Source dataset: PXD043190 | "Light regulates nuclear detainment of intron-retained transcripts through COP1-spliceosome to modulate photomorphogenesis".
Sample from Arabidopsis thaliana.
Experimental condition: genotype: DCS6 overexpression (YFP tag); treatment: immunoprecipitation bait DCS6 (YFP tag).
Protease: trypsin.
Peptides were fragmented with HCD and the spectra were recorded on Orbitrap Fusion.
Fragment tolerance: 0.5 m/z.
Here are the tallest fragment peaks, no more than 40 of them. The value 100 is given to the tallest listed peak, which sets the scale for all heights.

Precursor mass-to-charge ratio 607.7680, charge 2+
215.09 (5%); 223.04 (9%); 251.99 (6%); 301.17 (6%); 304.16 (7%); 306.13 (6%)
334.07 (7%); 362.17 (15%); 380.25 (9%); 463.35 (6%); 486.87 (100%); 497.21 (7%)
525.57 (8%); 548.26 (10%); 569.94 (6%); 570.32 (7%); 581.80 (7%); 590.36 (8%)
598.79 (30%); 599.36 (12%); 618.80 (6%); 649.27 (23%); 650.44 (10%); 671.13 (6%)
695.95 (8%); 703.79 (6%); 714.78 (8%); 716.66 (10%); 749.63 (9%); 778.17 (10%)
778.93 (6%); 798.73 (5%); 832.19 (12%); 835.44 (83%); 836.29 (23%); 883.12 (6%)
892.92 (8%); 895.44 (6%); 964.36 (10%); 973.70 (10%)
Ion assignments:
- 304.16: y2
- 649.27: y5
- 778.17: y6
- 835.44: y7
- 486.87: y8^2+
- 380.25: b3
- 362.17: b3-H2O
- 548.26: b5-H2O
- 215.09: a2
- 598.79: precursor-H2O^2+
- 650.44: y5 iso1
- 836.29: y7 iso1
Match: ELHGESEEER (99%)
Modifications: none
Formula: C48H75N15O22
Calculated monoisotopic mass: 1213.5211 Da
Bonds covered: 5 of 9
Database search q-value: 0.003
Measured neutral mass: 1213.521 Da